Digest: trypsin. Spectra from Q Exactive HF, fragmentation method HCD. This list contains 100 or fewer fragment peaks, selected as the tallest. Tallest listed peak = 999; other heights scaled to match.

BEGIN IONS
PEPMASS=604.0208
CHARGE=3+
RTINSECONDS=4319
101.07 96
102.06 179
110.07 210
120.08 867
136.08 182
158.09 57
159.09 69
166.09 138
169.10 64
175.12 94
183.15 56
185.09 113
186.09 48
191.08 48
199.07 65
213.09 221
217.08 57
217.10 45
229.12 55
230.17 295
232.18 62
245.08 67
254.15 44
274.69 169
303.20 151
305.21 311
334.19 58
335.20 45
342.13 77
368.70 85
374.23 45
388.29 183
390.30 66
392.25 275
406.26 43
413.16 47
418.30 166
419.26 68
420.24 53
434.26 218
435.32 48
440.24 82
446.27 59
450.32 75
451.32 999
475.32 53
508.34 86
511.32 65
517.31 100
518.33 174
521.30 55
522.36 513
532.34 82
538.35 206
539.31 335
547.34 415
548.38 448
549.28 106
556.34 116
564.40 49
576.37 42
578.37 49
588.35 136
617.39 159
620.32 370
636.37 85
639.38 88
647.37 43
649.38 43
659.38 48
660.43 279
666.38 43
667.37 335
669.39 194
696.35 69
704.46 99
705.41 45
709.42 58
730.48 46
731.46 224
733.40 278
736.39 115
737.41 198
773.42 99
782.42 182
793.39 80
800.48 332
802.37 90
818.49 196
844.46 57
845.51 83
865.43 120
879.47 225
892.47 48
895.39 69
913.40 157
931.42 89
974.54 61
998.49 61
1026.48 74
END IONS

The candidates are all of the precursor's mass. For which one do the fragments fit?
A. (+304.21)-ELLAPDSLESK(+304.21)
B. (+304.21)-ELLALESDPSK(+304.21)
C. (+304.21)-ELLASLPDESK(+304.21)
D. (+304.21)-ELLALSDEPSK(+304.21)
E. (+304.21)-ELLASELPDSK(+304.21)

Answer: C, (+304.21)-ELLASLPDESK(+304.21). Matched b and y ions: 6 for A, 6 for B, 10 for C, 8 for D and 7 for E.

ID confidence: 99%
Peaks accounted for: y1 (451.32) | b2 (547.34) | b5-H2O (800.48) | whole tag (305.21) | b3 (660.43) | y5 (879.47) | b4 (731.46) | b1 (434.26) | y2 (538.35) | b5 (818.49) | y4 (782.42) | immonium E (102.06) | y5++ (440.24) | internal-PDE (342.13) | y6-H2O (974.54) | y3-H2O (649.38) | a1 (406.26)